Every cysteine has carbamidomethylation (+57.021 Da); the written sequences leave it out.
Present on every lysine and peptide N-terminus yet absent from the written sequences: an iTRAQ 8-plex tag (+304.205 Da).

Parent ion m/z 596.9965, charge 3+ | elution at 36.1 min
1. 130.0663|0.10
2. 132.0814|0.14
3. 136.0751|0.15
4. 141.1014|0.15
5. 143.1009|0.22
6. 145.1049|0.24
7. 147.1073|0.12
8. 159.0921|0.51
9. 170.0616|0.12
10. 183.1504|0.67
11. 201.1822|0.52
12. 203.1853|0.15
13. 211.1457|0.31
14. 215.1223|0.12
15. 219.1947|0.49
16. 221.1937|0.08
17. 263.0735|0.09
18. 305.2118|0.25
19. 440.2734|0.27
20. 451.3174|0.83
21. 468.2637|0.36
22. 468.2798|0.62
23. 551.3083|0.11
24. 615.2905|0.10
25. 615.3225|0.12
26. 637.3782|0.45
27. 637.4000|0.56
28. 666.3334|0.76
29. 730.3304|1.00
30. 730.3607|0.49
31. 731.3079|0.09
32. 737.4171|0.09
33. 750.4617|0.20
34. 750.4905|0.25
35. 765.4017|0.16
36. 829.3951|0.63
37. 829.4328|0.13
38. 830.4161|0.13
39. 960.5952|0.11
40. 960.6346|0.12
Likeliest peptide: YM(+15.99)DVPILWK (prob. 0.99)
Calculated monoisotopic mass: 1788.0105 Da | Error: -23.9 ppm | Explained intensity: 53% | Bond coverage: 7 of 8 | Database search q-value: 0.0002 | Source protein: Tyrosinase copper-binding domain-containing protein (Ahy_A03g011642, A0A445DRB1) | Species: Arachis hypogaea
Fragment assignments: 451.3174 (y1), 637.4000 (y2), 750.4905 (y3), 960.6346 (y5), 468.2798 (b1), 615.3225 (b2), 730.3304 (b3), 829.3951 (b4), 440.2734 (a1), 183.1504 (int. PI-CO), 211.1457 (int. PI), 263.0735 (int. M(+15.99)D), 136.0751 (Y immonium), 159.0921 (W immonium), 305.2118 (cleaved tag)

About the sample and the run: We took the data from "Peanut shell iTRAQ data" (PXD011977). Sample species: Arachis hypogaea. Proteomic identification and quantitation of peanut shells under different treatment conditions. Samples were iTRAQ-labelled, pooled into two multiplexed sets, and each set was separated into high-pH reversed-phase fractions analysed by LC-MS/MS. The protein sample was treated with trypsin for digestion. MS instrument: TripleTOF 5600.